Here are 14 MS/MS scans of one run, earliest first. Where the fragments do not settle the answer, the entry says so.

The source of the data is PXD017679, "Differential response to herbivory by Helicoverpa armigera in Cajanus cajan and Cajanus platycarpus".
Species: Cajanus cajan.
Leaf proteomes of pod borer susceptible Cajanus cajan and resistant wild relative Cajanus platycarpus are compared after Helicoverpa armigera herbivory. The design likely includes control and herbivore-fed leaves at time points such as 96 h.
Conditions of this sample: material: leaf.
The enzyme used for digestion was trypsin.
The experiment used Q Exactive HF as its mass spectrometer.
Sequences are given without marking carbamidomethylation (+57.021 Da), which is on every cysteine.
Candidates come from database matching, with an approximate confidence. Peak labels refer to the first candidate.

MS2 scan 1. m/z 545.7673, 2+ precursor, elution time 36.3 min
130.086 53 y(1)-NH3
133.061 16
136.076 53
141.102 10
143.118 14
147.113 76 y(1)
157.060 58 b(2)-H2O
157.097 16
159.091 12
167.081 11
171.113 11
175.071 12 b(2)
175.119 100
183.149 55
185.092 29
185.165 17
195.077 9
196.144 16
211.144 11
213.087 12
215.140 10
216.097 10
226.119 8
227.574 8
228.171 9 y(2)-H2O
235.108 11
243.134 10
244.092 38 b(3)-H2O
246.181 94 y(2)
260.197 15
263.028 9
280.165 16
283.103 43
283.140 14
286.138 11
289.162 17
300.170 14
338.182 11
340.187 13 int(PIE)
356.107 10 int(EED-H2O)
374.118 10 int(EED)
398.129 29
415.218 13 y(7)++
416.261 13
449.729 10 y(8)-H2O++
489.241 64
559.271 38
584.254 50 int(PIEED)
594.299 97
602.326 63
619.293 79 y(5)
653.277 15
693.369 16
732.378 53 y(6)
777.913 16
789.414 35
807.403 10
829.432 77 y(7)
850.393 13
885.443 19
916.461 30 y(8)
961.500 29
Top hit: SSSPIEEDVK
Estimated confidence: 0.95
Modifications: none
Theoretical neutral mass: 1089.5190 Da
Precursor error: +1.0 ppm
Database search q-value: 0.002
Protein's organism: Cajanus cajan

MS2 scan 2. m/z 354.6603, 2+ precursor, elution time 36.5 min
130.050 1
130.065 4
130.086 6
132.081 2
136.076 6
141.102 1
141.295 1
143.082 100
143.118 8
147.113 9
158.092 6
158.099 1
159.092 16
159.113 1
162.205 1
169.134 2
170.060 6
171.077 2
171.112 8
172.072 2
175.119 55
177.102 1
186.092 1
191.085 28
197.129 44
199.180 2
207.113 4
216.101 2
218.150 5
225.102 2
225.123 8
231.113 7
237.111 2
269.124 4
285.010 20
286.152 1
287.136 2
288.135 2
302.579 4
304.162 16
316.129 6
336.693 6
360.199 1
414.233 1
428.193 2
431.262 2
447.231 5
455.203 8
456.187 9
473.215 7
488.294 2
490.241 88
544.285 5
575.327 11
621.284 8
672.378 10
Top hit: unknown

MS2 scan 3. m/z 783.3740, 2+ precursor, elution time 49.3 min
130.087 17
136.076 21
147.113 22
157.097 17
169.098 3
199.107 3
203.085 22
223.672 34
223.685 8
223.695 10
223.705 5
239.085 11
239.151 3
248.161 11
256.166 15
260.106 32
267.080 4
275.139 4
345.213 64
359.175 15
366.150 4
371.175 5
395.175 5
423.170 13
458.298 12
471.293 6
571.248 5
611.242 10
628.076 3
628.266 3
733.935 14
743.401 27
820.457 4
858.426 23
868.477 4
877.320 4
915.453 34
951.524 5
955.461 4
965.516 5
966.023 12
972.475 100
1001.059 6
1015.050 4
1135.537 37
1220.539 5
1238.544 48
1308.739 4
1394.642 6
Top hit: no confident match

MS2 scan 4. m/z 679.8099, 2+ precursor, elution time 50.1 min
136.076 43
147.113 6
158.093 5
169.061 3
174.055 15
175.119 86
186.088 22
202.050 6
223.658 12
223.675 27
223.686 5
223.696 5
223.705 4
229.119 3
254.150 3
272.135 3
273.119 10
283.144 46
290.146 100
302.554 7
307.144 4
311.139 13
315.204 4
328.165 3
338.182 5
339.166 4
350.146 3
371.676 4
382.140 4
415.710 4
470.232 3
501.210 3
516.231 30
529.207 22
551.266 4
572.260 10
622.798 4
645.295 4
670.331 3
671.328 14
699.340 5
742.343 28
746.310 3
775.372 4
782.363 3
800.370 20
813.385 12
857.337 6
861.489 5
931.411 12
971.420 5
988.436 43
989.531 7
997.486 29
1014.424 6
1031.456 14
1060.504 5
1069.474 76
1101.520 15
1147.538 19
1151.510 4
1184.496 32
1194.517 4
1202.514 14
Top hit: no peptide assigned

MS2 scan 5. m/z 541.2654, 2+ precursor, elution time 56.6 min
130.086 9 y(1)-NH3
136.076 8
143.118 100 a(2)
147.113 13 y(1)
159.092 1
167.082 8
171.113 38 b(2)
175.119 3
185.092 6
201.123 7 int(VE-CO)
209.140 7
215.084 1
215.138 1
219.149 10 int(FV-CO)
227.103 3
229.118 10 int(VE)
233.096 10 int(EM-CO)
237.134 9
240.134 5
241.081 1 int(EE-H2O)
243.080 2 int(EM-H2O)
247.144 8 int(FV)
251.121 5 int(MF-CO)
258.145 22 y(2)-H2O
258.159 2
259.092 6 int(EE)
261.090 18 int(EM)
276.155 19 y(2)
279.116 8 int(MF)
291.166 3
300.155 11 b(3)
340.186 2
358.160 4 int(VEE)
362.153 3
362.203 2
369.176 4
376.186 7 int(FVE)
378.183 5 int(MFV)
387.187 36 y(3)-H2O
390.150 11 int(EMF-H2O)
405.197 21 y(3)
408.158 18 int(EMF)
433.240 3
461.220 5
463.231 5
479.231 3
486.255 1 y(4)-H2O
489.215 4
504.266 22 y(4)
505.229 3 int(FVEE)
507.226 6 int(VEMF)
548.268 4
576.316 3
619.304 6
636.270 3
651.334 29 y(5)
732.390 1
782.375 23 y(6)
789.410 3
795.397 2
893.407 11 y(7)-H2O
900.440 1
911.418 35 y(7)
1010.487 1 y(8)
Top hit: AVEMFVEEK
Estimated confidence: 0.99
Modifications: none
Theoretical neutral mass: 1080.5161 Da
Precursor error: +0.1 ppm
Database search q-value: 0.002
Protein's organism: Cajanus cajan

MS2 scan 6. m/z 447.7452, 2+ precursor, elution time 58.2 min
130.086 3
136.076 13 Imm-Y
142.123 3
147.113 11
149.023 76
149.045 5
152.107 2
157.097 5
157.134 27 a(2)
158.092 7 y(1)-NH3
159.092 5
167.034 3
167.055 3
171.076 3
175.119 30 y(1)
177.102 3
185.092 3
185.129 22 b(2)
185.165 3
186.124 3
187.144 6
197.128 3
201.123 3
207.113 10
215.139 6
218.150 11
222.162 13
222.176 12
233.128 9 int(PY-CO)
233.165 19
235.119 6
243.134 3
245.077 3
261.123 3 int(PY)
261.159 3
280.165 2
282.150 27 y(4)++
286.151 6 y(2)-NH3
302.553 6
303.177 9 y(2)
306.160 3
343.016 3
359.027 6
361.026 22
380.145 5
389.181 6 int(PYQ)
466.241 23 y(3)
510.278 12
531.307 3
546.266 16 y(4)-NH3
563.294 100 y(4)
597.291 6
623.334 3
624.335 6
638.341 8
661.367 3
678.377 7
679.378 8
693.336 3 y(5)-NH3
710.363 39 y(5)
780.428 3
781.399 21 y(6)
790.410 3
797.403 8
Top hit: LAFPYQR
Estimated confidence: 0.98
Modifications: none
Theoretical neutral mass: 893.4759 Da
Precursor error: -0.1 ppm
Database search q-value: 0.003
Protein's organism: Cajanus cajan

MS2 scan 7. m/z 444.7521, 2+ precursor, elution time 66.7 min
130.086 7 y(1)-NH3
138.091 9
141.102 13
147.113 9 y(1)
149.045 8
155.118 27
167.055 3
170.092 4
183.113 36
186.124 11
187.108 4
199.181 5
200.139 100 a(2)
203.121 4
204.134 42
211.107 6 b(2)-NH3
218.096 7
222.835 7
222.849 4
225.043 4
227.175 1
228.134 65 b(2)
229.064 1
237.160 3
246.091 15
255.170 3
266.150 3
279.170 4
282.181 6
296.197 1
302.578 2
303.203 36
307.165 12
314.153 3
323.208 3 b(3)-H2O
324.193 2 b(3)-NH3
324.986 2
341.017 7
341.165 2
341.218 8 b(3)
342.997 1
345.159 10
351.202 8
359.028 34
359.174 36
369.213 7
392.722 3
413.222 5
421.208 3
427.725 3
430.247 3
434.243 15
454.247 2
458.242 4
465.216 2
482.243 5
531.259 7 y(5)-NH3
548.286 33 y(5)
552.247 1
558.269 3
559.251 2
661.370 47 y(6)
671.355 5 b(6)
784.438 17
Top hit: NLLLCGAK
Estimated confidence: 0.40

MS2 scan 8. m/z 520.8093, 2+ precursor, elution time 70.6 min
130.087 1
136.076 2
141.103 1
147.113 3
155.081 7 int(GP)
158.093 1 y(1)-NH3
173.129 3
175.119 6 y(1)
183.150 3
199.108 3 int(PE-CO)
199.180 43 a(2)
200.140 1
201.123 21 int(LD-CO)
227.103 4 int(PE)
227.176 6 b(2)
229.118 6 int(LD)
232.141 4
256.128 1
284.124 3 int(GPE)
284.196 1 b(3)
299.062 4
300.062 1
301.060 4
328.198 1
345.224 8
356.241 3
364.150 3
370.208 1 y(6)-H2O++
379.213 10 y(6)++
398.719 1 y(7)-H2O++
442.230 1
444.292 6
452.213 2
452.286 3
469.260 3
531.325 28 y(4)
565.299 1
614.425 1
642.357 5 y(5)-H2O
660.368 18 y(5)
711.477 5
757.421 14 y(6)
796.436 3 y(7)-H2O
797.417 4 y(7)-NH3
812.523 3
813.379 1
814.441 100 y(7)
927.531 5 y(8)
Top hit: LLGPELDKR
Estimated confidence: 0.55
Could also be: LLGEPLDKR [0.20]

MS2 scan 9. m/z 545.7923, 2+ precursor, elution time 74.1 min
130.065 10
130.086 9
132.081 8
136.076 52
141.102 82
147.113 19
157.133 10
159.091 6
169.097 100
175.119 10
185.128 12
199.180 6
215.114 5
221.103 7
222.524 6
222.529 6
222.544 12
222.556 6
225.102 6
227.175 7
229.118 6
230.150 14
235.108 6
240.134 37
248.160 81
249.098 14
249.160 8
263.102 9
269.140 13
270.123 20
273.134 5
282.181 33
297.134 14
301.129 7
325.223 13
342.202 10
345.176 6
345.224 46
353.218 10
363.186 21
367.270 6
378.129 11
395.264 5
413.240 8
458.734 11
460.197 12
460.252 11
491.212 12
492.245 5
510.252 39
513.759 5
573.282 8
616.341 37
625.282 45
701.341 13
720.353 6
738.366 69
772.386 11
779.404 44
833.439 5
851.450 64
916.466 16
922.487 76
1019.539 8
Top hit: unassigned
Several fragments fit a peptide of similar m/z: QWYLQHYGVDIGR, 3+, precursor 545.61. Ions: 175.119 = y(1), 345.224 = y(3), 460.252 = y(4), 616.341 = y(6), 779.404 = y(7), 916.466 = y(8)

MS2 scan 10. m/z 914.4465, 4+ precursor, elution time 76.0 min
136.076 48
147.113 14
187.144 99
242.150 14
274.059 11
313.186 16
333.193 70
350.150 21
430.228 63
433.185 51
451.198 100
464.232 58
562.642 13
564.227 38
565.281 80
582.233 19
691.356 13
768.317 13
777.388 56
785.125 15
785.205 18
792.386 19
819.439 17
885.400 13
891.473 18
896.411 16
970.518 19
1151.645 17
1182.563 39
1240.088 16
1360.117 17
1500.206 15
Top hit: no confident match

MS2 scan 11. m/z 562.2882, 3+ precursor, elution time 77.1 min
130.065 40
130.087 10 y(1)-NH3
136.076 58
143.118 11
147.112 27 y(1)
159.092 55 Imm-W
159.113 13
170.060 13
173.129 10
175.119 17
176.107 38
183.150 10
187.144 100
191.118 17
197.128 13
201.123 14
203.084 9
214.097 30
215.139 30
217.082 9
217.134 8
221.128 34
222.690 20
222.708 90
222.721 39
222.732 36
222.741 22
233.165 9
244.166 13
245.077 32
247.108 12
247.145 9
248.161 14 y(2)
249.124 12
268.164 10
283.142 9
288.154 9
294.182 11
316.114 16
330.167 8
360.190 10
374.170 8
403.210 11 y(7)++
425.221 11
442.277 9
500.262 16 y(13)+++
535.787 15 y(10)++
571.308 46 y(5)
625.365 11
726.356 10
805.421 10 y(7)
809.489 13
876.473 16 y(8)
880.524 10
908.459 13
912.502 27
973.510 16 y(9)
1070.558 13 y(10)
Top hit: WWEIPPAPHPPETK
Estimated confidence: 0.95
Modifications: none
Theoretical neutral mass: 1683.8409 Da
Precursor error: +1.1 ppm
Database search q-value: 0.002
Protein's organism: Cajanus cajan

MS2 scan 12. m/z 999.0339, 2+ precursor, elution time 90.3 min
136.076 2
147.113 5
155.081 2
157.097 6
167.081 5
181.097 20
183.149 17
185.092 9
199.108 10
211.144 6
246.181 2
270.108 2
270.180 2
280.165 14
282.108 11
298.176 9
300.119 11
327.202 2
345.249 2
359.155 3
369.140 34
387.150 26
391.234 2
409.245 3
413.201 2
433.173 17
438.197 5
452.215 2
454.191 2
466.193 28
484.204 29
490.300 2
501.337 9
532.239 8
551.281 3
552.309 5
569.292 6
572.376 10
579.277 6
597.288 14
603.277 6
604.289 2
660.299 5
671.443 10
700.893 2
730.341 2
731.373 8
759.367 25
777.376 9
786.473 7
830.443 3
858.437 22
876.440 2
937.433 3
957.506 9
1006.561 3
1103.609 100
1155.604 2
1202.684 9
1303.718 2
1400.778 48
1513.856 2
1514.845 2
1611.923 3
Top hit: none found

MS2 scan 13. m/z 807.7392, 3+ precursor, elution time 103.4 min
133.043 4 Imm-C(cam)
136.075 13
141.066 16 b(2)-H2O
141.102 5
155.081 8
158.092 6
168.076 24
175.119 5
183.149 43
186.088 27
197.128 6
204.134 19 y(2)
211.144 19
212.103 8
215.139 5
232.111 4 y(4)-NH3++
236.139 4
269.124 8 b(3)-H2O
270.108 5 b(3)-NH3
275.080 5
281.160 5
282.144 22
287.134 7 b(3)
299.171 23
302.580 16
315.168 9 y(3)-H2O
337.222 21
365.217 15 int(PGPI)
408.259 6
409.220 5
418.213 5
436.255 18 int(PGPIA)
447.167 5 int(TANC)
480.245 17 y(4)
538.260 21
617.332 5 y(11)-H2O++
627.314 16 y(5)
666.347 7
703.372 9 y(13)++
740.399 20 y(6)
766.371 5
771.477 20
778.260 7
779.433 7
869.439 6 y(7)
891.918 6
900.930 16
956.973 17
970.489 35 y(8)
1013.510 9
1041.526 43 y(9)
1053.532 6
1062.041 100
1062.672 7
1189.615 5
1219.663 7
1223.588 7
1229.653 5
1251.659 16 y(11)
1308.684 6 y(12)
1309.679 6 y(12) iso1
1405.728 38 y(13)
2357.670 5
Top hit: GTQITANCVAPGPIATELFFEGK
Estimated confidence: 0.99
Modifications: only the fixed ones
Theoretical neutral mass: 2420.2046 Da
Precursor error: -3.6 ppm
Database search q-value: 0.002
Protein's organism: Cajanus cajan

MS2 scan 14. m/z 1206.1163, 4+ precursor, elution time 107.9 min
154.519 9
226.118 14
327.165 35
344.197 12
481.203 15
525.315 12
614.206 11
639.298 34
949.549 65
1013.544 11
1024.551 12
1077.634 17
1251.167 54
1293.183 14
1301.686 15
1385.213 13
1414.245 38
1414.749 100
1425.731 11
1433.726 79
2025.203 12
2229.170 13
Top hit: no confident match